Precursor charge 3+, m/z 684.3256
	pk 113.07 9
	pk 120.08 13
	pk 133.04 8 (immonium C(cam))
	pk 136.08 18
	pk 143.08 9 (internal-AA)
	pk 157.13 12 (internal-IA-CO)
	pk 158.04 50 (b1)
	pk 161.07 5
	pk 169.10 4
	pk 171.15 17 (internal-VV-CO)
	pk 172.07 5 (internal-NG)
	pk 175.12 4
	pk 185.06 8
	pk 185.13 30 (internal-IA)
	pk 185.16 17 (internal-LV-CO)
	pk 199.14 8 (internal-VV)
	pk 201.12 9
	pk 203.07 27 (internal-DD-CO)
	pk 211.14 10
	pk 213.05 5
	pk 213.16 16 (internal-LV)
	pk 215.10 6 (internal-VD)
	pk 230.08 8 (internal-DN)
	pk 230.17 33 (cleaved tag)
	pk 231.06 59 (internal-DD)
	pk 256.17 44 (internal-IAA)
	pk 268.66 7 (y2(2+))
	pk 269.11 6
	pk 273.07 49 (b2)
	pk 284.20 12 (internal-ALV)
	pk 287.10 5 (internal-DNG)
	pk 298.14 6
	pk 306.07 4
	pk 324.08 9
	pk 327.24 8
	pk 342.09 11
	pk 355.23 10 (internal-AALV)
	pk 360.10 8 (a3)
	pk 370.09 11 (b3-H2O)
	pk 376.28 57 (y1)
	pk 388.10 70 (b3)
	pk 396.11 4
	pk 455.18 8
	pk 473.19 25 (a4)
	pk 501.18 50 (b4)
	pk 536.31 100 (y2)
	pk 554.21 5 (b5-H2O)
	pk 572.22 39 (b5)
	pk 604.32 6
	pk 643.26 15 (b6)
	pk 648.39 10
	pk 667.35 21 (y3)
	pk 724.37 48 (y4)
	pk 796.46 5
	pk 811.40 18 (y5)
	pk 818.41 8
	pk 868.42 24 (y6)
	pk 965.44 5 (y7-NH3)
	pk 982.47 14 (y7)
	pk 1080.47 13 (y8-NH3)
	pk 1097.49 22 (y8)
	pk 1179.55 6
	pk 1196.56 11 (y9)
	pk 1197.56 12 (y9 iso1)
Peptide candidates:
#1 [+42.0106]-DDDIAALVVDNGSGMC[+57.0215]K[+229.1629], high, 99%
Modifications: acetylation on the N-terminus, carbamidomethylation on C16 and a TMT 6/10/11-plex tag on K17
Molecular formula: C81[13C]4H140N21[15N]O32S2
Theoretical neutral mass: 2049.9550 Da
Mass error: -0.0 ppm
Cleavages seen: 15 of 16
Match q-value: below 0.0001
Protein's organism: Homo sapiens
Precursor neutral mass: 2049.955 Da

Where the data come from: The biological material was derived from Homo sapiens. Sample conditions: strain: HEK293; material: cell lysate; treatment: anti-myc co-immunoprecipitation (PMP22 bait); extract: anti-myc immunoprecipitate; method: TMT 6-plex, MudPIT LC-MS/MS. Digestion: trypsin. MS/MS fragmentation: HCD.